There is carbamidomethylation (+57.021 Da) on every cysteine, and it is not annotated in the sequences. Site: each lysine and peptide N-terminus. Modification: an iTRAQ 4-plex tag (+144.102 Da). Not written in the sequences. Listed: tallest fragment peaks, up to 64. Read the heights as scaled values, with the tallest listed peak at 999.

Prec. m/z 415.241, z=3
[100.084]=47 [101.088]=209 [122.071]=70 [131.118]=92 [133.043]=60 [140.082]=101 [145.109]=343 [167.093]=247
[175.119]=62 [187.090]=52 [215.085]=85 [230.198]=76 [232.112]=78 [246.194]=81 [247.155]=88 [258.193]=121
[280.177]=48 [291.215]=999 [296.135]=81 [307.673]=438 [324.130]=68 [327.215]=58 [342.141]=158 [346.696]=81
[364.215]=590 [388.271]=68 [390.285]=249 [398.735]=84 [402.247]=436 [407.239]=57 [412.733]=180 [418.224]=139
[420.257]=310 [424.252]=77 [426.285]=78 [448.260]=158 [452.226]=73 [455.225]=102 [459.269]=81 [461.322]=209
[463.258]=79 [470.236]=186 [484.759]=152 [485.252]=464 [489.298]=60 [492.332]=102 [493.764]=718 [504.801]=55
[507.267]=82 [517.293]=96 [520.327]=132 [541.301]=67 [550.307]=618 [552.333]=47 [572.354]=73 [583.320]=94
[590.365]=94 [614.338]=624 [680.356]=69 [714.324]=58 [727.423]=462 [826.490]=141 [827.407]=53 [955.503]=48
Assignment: CVLLPRDAR
Confidence: speculative
Not ruled out: LSARDHQK at M+1 (speculative)
Measured neutral mass: 1242.701 Da
Peak annotations, taking the likeliest candidate: imm C(cam) = 133.043; intact tag = 145.109; y1 = 175.119; y5++ = 307.673; y6++ = 364.215; a3 = 489.298; b3 = 517.293; y5 = 614.338; b5 = 727.423

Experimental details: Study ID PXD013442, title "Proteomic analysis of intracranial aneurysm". Material from Homo sapiens was analysed. The sample: material: brain vessel tissue; groups in itraq mix: control and three intracranial aneurysm subgroups (pooled). For digestion, trypsin was used. Spectra were recorded on LTQ Orbitrap using HCD fragmentation.